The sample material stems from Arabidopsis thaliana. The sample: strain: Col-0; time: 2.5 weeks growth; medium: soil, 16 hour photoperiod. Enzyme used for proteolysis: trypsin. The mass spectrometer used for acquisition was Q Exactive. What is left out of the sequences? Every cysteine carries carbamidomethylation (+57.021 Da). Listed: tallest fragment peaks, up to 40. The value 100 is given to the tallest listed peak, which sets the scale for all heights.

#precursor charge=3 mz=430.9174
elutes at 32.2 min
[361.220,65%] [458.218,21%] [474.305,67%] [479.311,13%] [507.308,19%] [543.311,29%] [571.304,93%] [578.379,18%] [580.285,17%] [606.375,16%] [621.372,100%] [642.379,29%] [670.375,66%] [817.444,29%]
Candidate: M[Oxidation]RPGLVFLVSR
Posterior probability: 98%
Modifications: oxidation on M1
Matched intensity: 92%
Cleavages seen: 5 of 10
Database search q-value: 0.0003
Measured neutral mass: 1289.730 Da
Interpreted peaks:
ion	m/z
y_3	361.220
y_4	474.305
y_5	621.372
b_4	458.218
b_5	571.304
b_6	670.375
b_7	817.444
b_5-CH4SO	507.308
b_6-CH4SO	606.375
a_5	543.311
a_6	642.379